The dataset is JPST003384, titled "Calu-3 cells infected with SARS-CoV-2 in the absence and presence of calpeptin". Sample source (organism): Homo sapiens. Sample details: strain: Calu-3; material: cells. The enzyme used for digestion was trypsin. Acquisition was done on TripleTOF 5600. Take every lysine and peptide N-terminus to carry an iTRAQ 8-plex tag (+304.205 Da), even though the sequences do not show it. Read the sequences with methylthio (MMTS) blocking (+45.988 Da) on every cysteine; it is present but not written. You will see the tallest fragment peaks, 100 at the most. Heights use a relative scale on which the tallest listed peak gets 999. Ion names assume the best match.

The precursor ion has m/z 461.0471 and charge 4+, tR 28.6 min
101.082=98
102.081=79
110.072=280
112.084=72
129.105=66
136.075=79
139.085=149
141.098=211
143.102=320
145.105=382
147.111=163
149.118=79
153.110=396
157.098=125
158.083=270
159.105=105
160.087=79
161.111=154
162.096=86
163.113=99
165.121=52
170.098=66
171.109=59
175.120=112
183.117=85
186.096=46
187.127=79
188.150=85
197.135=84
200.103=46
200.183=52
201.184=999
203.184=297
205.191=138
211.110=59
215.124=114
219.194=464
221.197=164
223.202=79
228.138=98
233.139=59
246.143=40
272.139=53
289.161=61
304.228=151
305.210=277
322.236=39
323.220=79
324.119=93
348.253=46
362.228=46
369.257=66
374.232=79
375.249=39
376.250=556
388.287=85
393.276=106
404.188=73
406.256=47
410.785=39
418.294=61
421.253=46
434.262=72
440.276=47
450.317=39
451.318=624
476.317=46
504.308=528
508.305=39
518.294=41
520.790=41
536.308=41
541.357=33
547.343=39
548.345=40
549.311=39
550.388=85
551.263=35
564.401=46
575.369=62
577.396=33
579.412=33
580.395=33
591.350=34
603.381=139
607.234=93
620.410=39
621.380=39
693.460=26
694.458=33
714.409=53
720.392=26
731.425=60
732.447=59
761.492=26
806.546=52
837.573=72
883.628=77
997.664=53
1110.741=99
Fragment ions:
- 451.318: y1 +K
- 883.628: y2 +K
- 997.664: y3 +N
- 1110.741: y4 +L
- 376.250: b1 +A
- 504.308: b2 +Q
- 603.381: b3 +V
- 731.425: b4 +Q
- 714.409: b4-17
- 348.253: a1
- 476.317: a2
- 305.210: cleaved tag
Peptide: AQVQLNKK
Assignment confidence: 99%
PTMs: only the fixed ones; Chemical formula: C61[13C]21H145N22[15N]3O21; Calculated mass: 1840.1662 Da; Protein: DNA topoisomerase 2-alpha (TOP2A, P11388); Location: 419-426; Measured neutral mass: 1840.159 Da; Residues whose order the peaks leave open: none